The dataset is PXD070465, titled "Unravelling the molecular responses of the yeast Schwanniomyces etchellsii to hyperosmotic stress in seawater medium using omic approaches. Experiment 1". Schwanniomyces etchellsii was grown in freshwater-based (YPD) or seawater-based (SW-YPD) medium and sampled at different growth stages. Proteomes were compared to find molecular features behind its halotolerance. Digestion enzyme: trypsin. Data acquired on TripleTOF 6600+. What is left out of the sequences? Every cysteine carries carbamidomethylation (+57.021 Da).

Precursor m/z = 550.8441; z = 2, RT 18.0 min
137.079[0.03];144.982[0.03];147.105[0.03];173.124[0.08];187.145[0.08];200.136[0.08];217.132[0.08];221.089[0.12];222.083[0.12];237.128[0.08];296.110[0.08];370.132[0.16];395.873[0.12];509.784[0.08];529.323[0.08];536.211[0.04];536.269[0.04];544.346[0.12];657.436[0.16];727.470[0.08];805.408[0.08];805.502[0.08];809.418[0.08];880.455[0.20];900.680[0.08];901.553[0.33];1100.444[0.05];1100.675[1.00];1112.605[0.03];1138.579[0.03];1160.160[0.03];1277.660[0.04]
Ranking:
* KAPFIVALNK, good
Modifications: none; Formula: C53H89N13O12; Calculated monoisotopic mass: 1099.6754 Da; Intensity explained: 45%; Bonds covered: 3 of 9; Residues the ladder does not order: K1-A2, P3-F4, V6-K10
Labelled peaks:
mz,ion
1100.675,p+
901.553,y(8)+
657.436,y(6)+
544.346,y(5)+
200.136,b(2)+